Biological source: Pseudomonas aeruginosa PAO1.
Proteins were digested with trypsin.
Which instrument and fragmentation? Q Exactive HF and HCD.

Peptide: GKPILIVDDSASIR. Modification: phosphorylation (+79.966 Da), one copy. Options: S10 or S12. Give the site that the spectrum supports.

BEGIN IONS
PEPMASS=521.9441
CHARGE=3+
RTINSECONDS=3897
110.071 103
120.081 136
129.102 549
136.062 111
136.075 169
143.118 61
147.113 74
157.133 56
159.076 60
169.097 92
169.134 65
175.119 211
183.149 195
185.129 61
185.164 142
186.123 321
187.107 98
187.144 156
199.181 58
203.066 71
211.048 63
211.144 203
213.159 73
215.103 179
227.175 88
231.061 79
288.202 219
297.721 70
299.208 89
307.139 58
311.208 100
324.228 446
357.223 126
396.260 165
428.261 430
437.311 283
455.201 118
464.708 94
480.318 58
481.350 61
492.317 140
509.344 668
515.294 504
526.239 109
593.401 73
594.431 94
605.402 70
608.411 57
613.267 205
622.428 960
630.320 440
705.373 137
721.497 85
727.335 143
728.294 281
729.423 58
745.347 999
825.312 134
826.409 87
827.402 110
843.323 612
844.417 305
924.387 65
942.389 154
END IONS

On the basis of y3 at 455.201 and y4 at 526.239, the site that fits is S12, not S10. The site is S12, that is, GKPILIVDDSAS(ph)IR.

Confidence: secure
Ion assignments: y1 at 175.119 | y2 at 288.202 | y3 at 455.201 | y4 at 526.239 | y5 at 613.267 | y5^2+ at 307.139 | y6 at 728.294 | y7 at 843.323 | y8 at 942.389 | b2 at 186.123 | b4 at 396.260 | b5 at 509.344 | b6 at 622.428 | b7 at 721.497 | y3-H3PO4 at 357.223 | y4-H3PO4 at 428.261 | y5-H3PO4 at 515.294 | y6-H3PO4 at 630.320 | y7-H3PO4 at 745.347 | y7-H2O at 825.312 | y8-H3PO4 at 844.417 | y8-H2O at 924.387 | b2-NH3 at 169.097 | b5-NH3 at 492.317 | b6-NH3 at 605.402 | a5 at 481.350 | a6 at 594.431 | int. SA at 159.076 | int. PI-CO at 183.149 | int. IV-CO at 185.164 | int. VD-CO at 187.107 | int. IL-CO at 199.181 | int. DS at 203.066 | int. PI at 211.144 | int. IV at 213.159 | int. VD at 215.103 | int. IL at 227.175 | int. DD at 231.061 | int. PIL at 324.228 | int. PILI at 437.311